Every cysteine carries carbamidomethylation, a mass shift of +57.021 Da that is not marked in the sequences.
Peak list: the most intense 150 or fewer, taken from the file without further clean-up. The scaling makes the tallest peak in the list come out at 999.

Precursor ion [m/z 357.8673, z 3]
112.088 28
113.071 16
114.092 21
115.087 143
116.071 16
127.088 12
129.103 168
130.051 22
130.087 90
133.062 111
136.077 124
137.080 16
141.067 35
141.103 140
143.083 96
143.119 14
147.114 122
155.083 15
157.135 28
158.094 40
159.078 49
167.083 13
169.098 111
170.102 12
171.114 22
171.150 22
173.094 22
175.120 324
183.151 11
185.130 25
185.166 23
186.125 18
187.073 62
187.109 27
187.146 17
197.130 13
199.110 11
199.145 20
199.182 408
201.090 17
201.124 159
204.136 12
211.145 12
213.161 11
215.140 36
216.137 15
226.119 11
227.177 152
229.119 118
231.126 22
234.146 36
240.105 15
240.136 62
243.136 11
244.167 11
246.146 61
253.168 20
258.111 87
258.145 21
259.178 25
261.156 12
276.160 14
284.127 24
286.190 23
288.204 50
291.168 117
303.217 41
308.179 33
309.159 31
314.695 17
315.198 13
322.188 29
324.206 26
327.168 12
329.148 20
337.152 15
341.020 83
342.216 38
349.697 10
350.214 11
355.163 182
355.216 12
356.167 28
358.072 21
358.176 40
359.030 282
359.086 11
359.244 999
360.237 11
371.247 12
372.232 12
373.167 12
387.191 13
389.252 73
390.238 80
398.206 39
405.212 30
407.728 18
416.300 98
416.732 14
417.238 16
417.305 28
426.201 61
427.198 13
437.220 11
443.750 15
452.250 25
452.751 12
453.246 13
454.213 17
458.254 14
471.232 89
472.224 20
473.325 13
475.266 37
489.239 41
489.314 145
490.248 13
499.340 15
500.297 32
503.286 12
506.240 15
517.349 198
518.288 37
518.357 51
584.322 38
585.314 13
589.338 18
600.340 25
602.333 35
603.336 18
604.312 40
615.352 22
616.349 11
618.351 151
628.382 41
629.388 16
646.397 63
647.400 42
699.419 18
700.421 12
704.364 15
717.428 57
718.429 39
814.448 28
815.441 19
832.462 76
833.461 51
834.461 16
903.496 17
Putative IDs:
#1 PAADAETLRK (99%)
Chemical formula: C45H78N14O16
Theoretical neutral mass: 1070.5720 Da
Mass error: +7.5 ppm
Explained intensity: 29%
Bond coverage: 8 of 9
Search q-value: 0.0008
Cleavage: one end was not made by the enzyme
Order not fixed by the main ion series: P1-A2
Interpreted peaks:
112.088 → immonium R-17
129.103 → y1-18
130.087 → y1-17
141.103 → a2
147.114 → y1
169.098 → b2
170.102 → b2 isotope
240.136 → b3
258.111 → internal AAD
259.178 → y4^2+
286.190 → y2-17
303.217 → y2
314.695 → y5-18^2+
315.198 → y5-18^2+ isotope
327.168 → a4
329.148 → internal AADA
337.152 → b4-18
350.214 → y6-18^2+
355.163 → b4
356.167 → b4 isotope
398.206 → a5
407.728 → y7-18^2+
416.300 → y3
416.732 → y7^2+
417.305 → y3 isotope
426.201 → b5
452.250 → y8^2+
452.751 → y8^2+ isotope
499.340 → y4-18
517.349 → y4
518.357 → y4 isotope
628.382 → y5-18
629.388 → y5-18 isotope
646.397 → y5
647.400 → y5 isotope
699.419 → y6-18
700.421 → y6-18 isotope
717.428 → y6
718.429 → y6 isotope
814.448 → y7-18
832.462 → y7
833.461 → y7 isotope
834.461 → y7 2nd isotope
903.496 → y8

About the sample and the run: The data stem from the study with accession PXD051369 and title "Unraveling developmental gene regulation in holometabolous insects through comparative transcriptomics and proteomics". The sample is from Bombyx mori. The sample: material: whole animal; time: egg, freshly laid (white); stage: egg. Protein cleavage by trypsin. The measurements used Orbitrap Exploris 480 as the mass spectrometer and HCD for fragmentation.